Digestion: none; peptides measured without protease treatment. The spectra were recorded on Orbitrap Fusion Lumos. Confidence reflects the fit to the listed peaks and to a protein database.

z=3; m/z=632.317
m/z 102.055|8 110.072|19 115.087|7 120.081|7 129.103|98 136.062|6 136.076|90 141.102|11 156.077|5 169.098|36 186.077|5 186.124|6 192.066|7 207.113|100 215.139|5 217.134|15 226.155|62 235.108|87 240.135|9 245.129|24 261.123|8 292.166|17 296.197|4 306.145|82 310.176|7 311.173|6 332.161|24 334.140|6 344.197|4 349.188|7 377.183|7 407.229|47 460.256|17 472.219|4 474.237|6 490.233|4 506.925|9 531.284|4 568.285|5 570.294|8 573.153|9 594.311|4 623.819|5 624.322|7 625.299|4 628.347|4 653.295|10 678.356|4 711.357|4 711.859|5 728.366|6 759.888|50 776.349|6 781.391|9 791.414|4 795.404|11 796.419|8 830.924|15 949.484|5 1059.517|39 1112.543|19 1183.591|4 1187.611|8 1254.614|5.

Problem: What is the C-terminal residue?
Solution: Tyrosine, Y.

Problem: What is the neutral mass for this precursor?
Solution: Result 1893.929 Da; calc: (m/z − 1.00728) × 3.

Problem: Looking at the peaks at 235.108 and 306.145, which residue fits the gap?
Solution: The observed gap, 71.037, agrees with the residue mass of alanine (A), 71.037.

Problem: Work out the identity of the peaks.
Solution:
136.076  imm. Y
141.102  internal AP-CO
169.098  internal AP
207.113  a2
226.155  internal KP
235.108  b2
240.135  internal AAP
261.123  internal YP
292.166  y2-H2O
306.145  b3
310.176  y2
311.173  internal AAPA
332.161  internal PAY
349.188  a4
377.183  b4
407.229  y3
460.256  internal PAYK
474.237  b5
490.233  internal PAYSA
570.294  y4
594.311  y10++
628.347  internal PAYKPA
653.295  internal PAYSAY
711.357  y12++
711.859  y12++ M+1
728.366  y6
759.888  y13++
795.404  y14++
830.924  y15++
1059.517  y9
1187.611  y10
1254.614  b12

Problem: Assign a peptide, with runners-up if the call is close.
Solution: AYAAPAYKPAYSAYPKY
P(correct): 99%
Next best: none

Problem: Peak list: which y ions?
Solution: y2, y3, y4, y6, y9, y10, y12, y13, y14 and y15.

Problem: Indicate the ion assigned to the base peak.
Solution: The identity of the m/z 207.113 peak is a2: the first 2 residues (AY), charge 1+, minus CO.

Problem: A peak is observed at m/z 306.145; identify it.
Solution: Ion: b3. m/z: 306.145. Corresponds to the first 3 residues (AYA), charge 1+.

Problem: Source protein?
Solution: Cuticle protein 7-like (LOC103507855, A0A1S3CYX2), residues 123 to 139.